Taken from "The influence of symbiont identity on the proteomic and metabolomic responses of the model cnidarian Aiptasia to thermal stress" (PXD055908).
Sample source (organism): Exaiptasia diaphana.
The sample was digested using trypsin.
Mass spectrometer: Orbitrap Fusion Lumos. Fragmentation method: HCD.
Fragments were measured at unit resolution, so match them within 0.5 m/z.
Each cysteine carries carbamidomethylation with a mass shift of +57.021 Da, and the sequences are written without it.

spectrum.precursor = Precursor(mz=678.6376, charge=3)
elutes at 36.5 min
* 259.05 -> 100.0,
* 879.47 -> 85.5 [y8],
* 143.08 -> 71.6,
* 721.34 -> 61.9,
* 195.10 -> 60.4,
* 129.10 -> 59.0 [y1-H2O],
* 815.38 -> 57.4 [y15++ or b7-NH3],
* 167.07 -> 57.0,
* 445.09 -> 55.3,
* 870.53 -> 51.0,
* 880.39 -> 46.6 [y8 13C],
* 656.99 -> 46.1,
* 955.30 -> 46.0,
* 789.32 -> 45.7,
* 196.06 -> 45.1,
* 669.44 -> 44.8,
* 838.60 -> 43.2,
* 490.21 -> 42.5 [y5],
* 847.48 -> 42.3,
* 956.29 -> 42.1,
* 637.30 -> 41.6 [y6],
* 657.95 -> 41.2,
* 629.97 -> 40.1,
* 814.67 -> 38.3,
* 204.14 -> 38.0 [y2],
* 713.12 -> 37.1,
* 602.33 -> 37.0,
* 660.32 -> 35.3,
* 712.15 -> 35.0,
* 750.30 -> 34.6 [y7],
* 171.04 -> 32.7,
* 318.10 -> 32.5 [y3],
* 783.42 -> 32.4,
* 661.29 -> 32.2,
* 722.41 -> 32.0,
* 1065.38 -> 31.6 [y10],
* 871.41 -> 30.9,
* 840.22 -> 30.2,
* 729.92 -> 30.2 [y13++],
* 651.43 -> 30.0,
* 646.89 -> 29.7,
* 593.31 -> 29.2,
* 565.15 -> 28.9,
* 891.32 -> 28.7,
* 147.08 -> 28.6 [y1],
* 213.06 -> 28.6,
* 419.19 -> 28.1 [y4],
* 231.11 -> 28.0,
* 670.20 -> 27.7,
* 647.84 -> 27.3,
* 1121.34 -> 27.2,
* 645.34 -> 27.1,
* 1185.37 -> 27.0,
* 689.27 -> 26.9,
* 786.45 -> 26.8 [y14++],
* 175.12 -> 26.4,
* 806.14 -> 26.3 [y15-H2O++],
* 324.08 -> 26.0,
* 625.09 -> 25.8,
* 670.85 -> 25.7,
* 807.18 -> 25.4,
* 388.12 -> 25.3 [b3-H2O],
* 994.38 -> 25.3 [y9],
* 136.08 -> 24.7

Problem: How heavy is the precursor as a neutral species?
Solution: Result 2032.891 Da; calc: (m/z − 1.00728) × 3.

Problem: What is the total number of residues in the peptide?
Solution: Its length is 18 residues.

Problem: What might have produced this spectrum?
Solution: EM[Oxidation]EGLQQHADELM[Oxidation]ATNGK (99%)

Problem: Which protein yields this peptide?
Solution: Uncharacterized protein (A0A913XA20), residues 1396 to 1413.

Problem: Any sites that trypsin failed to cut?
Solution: None were missed.